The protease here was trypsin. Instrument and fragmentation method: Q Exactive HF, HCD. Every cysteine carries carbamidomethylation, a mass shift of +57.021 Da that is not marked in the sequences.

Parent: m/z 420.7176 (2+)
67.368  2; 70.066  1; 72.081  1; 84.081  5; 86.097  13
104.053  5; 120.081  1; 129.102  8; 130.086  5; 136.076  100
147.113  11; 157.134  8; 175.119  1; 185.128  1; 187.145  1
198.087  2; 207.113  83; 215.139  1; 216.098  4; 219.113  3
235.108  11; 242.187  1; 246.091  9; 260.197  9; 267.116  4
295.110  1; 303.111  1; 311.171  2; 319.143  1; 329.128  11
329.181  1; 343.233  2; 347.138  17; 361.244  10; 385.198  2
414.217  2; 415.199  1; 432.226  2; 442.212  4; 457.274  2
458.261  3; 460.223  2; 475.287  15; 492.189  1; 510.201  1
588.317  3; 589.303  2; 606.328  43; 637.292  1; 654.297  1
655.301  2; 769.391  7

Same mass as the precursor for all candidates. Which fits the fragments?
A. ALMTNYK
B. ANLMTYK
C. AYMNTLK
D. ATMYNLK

C, namely AYMNTLK. For the b and y ions, the match counts are 4 for A, 3 for B, 8 for C and 4 for D.

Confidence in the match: 99%
Fragment assignments:
147.11 y1 +K
260.20 y2 +L
361.24 y3 +T
475.29 y4 +N
606.33 y5 +M
769.39 y6 +Y
385.20 y6++
235.11 b2 +AY
129.10 y1-H2O
130.09 y1-NH3
242.19 y2-H2O
343.23 y3-H2O
457.27 y4-H2O
458.26 y4-NH3
588.32 y5-H2O
589.30 y5-NH3
207.11 a2
187.15 internal-TL-CO
198.09 internal-NT-H2O
215.14 internal-TL
216.10 internal-NT
246.09 internal-MN
267.12 internal-YM-CO
295.11 internal-YM
311.17 internal-NTL-H2O
329.13 internal-MNT-H2O
329.18 internal-NTL
347.14 internal-MNT
460.22 internal-MNTL
510.20 internal-YMNT
84.08 imm(K-NH3)
86.10 imm(L/I)
104.05 imm(M)
136.08 imm(Y)